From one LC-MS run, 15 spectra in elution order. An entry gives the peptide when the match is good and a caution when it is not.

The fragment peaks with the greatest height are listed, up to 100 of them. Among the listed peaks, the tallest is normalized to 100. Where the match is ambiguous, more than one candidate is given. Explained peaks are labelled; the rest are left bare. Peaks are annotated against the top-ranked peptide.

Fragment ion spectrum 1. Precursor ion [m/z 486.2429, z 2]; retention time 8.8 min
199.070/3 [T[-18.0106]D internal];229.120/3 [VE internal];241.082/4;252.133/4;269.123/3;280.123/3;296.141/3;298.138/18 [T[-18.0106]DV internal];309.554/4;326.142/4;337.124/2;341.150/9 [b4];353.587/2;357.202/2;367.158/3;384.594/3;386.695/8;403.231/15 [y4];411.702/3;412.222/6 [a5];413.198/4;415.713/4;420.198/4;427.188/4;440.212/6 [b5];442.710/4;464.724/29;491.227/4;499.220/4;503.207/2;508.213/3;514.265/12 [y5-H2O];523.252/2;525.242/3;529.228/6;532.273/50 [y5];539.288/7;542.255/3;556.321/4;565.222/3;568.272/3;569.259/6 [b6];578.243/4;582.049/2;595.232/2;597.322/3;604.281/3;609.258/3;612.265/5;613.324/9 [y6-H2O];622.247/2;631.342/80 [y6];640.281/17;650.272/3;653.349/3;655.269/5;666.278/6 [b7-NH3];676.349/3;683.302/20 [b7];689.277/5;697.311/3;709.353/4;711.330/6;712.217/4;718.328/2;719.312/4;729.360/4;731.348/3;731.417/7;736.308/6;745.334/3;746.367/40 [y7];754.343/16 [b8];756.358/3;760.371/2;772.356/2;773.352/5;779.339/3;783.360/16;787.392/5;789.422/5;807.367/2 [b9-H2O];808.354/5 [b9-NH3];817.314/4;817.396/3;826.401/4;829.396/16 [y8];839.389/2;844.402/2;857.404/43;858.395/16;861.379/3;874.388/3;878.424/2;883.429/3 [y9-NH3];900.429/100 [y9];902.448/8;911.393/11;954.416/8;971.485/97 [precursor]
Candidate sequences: {"AAT[-18.0106]DVENAAK": 0.90}
Chemical formula: C40H66N12O16
Cleavages seen: 8 of 9

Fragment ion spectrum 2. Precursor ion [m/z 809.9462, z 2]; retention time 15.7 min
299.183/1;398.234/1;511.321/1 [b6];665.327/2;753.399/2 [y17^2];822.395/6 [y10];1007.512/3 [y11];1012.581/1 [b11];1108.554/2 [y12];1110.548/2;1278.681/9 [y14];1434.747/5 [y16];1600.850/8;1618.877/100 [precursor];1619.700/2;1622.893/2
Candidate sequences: {"IAGVAVTK[+57.0215]SAGGTGGSTK": 0.40, "something else": 0.60}

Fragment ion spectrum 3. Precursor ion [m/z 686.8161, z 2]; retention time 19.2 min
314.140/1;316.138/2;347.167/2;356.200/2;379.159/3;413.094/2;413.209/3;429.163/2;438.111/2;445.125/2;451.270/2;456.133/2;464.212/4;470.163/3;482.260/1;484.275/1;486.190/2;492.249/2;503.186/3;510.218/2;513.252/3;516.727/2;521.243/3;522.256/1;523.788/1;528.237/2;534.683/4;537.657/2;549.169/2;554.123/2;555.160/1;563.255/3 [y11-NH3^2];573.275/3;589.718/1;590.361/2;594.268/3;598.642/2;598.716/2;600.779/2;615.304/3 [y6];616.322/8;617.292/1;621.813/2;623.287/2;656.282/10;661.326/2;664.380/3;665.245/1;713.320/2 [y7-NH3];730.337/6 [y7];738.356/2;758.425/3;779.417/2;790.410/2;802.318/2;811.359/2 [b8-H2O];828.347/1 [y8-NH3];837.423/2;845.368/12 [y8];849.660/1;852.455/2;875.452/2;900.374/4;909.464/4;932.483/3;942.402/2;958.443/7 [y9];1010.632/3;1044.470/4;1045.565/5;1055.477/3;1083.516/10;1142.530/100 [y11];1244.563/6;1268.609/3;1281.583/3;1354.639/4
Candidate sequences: {"ETPSLDDAGN[+0.9840]QPK": 0.35, "ETPSLDDAGNQ[+0.9840]PK": 0.20, "something else": 0.45}
The peaks do not settle the modification site.

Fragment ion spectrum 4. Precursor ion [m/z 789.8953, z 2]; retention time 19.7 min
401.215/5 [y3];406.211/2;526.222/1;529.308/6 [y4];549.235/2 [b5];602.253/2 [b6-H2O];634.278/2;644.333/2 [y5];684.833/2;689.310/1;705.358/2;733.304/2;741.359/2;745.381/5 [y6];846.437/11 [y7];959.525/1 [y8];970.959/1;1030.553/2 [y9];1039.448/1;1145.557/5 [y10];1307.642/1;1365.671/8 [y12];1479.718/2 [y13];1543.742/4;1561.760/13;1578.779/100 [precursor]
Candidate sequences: {"VNGYDAITTDKPER": 0.99}
Chemical formula: C67H107N19O25
Cleavages seen: 10 of 13
Organism: Flavobacterium johnsoniae

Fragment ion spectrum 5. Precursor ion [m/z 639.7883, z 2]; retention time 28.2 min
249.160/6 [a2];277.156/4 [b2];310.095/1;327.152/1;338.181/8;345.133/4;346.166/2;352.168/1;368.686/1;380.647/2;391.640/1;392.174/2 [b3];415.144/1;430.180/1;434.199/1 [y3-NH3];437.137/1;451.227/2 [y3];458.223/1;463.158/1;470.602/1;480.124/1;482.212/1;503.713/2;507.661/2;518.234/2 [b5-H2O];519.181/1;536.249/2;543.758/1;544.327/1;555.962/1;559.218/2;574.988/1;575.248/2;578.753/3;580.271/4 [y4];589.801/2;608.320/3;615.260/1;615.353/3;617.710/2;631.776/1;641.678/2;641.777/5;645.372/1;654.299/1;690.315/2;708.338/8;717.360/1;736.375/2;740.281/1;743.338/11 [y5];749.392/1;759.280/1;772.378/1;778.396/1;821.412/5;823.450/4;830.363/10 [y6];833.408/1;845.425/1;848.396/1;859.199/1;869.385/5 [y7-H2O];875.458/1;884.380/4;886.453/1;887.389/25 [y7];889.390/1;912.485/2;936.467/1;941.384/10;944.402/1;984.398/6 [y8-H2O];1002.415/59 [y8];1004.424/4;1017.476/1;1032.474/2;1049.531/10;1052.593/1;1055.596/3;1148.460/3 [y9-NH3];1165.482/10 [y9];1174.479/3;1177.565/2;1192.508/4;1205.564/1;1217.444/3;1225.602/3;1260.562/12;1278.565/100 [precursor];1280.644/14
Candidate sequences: {"LYDGSYEEFR": 0.99}
Chemical formula: C58H79N13O20
Cleavages seen: 7 of 9
Organism: Flavobacterium johnsoniae

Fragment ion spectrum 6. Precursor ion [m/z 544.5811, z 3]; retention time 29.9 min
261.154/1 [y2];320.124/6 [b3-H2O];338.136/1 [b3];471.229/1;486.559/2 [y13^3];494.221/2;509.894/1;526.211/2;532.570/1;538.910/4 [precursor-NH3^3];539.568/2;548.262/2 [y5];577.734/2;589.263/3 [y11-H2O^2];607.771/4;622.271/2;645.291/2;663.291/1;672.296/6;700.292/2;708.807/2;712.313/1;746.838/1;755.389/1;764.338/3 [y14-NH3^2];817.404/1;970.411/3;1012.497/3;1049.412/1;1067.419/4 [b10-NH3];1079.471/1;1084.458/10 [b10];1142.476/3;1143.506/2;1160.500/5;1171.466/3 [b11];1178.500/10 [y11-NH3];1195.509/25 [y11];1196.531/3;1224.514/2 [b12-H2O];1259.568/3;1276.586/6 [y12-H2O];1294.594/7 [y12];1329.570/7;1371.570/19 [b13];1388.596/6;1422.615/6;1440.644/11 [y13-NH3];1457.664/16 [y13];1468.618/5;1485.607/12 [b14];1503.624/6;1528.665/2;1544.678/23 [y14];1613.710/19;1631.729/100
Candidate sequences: {"SSYVPLVANDSAENK, carrying a calcium ion in place of two protons (+37.947 Da) at an undetermined site": 0.90}
Organism: Flavobacterium johnsoniae

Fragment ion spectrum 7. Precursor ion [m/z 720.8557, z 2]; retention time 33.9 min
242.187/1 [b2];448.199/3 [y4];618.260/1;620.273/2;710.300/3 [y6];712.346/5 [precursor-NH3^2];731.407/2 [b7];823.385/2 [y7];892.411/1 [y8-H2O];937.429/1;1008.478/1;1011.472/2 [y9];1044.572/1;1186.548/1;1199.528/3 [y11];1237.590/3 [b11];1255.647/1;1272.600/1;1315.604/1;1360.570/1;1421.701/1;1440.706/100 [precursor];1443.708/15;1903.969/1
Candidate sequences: {"KIGMTSIFDEN[+0.9840]GK": 0.95}
Chemical formula: C62H101N15O22S
Cleavages seen: 6 of 12
Organism: Flavobacterium johnsoniae

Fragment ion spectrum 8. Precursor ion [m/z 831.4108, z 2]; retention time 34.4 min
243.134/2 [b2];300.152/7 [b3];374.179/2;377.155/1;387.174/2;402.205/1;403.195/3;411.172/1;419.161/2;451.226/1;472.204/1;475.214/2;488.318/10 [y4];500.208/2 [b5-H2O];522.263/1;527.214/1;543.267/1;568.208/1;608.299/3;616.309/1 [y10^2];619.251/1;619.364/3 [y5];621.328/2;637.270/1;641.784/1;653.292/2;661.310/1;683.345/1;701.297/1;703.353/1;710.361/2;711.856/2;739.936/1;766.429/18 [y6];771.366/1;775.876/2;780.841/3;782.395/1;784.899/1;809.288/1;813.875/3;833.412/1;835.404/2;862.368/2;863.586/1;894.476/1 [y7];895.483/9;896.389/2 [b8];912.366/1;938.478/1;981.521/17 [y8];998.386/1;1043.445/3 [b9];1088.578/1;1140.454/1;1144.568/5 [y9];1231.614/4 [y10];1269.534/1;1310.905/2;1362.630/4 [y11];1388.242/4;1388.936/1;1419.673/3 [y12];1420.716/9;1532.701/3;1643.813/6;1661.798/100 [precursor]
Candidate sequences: {"LEGMSYSQFMGK[+57.0215]VK": 0.65, "LEGMSYSQFMGKVK[+57.0215]": 0.05, "something else": 0.30}
The peaks do not settle the modification site.

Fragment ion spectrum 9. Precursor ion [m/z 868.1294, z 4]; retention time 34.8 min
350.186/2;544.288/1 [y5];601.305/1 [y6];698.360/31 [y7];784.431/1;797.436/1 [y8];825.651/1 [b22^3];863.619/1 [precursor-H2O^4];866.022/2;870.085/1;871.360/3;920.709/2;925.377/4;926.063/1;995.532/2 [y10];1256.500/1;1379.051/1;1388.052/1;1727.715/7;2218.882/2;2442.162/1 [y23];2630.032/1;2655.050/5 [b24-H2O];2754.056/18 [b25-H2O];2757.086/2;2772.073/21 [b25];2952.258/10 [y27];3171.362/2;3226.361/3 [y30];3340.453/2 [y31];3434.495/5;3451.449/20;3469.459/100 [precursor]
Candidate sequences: {"ENGGC[+57.0215]PFLDADKDGVLDKDDDC[+57.0215]PTVPGPASNR with a potassium ion in place of a proton (+37.956 Da); the site is not settled": 0.40, "something else": 0.60}

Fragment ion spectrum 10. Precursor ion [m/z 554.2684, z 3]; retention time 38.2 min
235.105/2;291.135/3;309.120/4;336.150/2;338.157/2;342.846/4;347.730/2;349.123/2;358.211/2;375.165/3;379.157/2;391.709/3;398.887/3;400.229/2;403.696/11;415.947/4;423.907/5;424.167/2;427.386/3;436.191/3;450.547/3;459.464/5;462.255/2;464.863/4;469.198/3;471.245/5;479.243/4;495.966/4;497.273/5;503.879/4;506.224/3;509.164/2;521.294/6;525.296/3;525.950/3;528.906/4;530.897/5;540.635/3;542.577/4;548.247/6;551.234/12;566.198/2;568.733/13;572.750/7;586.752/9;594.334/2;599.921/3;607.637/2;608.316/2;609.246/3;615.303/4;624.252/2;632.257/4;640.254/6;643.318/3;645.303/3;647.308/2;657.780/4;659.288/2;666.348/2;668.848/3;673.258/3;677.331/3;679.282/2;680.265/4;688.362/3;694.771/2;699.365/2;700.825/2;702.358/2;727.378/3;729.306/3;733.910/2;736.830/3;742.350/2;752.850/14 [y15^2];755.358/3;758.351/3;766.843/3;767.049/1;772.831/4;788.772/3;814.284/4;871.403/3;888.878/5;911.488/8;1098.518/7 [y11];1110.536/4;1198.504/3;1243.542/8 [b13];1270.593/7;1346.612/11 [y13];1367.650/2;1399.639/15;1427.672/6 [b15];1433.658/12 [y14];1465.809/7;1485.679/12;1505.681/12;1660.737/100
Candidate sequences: {"GVASFTLSNADAAALSK + a calcium ion in place of two protons (+37.947 Da) (site open)": 0.25, "something else": 0.75}

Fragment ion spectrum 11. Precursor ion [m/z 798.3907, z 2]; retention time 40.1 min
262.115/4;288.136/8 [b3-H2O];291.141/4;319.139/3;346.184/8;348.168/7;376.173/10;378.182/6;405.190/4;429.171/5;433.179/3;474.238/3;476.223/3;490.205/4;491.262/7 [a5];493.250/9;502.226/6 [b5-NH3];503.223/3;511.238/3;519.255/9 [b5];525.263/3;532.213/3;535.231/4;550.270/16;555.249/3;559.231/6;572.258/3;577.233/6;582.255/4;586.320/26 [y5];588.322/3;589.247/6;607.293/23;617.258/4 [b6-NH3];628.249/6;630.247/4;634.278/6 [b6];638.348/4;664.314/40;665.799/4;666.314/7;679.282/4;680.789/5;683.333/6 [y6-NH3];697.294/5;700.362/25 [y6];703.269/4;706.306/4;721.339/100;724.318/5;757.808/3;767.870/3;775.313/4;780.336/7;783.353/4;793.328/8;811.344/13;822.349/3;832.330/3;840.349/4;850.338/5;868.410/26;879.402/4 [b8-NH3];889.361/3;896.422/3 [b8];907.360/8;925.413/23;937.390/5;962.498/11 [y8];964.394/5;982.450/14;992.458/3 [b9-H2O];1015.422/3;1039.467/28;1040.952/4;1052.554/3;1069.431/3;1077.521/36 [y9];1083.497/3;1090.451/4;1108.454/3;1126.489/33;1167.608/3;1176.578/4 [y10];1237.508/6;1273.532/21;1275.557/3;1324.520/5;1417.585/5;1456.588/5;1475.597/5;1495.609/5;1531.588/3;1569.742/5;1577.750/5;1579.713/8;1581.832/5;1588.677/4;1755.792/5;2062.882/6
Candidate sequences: {"GTFNVDYVNPLNDK": 0.90}
Chemical formula: C71H106N18O24
Cleavages seen: 5 of 13
Organism: Flavobacterium johnsoniae

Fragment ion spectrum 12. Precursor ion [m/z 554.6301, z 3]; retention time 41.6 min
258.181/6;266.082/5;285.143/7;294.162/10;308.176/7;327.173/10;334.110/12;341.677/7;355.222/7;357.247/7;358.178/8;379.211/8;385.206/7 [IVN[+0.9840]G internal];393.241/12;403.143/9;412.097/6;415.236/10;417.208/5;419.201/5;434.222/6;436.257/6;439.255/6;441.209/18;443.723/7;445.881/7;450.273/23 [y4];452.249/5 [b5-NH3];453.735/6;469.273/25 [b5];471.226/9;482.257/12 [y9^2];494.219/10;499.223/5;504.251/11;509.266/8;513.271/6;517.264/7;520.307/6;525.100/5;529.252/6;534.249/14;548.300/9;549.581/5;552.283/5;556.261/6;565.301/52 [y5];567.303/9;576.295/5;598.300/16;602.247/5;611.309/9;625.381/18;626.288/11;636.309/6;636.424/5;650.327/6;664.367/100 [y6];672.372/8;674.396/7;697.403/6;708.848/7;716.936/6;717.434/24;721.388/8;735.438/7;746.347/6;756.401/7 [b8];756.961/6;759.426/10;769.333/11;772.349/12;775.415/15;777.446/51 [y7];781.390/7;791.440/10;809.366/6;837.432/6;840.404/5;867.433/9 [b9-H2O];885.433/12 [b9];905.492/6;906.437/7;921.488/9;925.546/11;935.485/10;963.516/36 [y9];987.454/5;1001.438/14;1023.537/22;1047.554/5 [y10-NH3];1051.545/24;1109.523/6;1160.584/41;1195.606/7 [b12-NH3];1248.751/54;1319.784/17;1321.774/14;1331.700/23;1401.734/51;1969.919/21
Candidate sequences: {"VIAANETGEIVN[+0.9840]GFVK": 0.90}
Chemical formula: C74H120N18O25
Cleavages seen: 7 of 15

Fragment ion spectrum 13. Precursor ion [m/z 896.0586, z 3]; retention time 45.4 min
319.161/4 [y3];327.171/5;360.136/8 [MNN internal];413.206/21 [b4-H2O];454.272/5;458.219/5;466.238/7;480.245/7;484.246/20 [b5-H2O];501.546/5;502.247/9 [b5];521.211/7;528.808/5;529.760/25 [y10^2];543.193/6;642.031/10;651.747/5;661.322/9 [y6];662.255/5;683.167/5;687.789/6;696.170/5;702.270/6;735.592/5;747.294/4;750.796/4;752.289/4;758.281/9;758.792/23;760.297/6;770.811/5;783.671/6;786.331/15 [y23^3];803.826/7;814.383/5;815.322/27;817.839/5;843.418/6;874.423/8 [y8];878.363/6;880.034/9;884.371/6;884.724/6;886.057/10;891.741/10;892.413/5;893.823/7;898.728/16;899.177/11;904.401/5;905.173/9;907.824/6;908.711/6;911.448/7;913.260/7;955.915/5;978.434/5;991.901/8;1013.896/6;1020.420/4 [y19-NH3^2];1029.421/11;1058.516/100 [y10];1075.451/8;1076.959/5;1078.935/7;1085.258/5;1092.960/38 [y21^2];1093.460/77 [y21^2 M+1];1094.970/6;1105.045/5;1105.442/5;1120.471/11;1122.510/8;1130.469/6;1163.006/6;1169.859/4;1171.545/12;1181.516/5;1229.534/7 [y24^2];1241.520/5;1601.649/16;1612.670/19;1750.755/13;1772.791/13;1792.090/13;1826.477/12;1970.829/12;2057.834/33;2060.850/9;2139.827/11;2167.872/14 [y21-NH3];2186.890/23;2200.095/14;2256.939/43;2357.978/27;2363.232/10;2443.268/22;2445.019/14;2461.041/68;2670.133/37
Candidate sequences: {"DLTTAGASASDIMNNIPSVNVDQDGK + an iron(III) ion in place of three protons (+52.911 Da) (site open)": 0.40, "something else": 0.60}

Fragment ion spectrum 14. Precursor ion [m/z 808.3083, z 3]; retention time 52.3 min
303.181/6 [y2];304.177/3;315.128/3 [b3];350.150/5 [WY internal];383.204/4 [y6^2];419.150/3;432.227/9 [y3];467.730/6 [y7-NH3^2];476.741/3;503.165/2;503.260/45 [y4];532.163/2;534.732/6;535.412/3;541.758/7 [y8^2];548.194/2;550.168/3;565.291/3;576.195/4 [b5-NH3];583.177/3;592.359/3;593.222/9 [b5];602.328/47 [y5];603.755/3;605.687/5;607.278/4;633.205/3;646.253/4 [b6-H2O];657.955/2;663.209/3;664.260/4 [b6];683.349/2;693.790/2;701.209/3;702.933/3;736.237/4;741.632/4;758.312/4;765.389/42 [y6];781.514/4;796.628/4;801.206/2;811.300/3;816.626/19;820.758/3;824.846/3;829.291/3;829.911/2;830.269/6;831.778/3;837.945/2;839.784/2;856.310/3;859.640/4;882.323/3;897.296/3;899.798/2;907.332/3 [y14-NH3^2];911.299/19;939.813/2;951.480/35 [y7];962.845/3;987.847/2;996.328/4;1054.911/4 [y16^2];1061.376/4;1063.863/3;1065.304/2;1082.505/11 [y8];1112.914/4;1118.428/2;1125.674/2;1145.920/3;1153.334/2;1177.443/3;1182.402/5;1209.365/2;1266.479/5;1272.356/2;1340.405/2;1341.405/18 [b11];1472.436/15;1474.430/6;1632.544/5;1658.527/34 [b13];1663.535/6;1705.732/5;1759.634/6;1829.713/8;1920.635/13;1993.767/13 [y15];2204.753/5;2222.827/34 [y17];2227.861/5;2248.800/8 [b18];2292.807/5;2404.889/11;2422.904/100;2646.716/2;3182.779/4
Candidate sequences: {"AENDYATEDFM[+15.9949]MWYVAEQR with a calcium ion in place of two protons (+37.947 Da) (unlocalised)": 0.90}
Organism: Flavobacterium johnsoniae

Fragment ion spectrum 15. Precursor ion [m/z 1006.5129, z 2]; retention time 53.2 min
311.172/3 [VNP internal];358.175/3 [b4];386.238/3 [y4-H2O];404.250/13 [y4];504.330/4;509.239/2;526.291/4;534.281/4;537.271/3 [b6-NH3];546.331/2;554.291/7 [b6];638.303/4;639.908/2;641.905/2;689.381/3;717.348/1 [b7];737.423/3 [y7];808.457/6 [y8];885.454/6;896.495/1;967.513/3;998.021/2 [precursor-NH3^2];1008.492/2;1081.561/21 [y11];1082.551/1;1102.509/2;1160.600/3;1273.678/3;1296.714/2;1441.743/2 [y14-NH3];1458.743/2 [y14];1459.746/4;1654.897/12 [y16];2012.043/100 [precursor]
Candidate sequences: {"SGVNPVYTLADSASFVSGLK": 0.90}
Chemical formula: C90H142N22O30
Cleavages seen: 7 of 19
Organism: Flavobacterium johnsoniae

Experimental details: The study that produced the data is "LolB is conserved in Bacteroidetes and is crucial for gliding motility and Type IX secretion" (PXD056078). Source organism: Flavobacterium johnsoniae. Enzymatic digestion was performed using trypsin. The mass spectrometer was timsTOF Pro.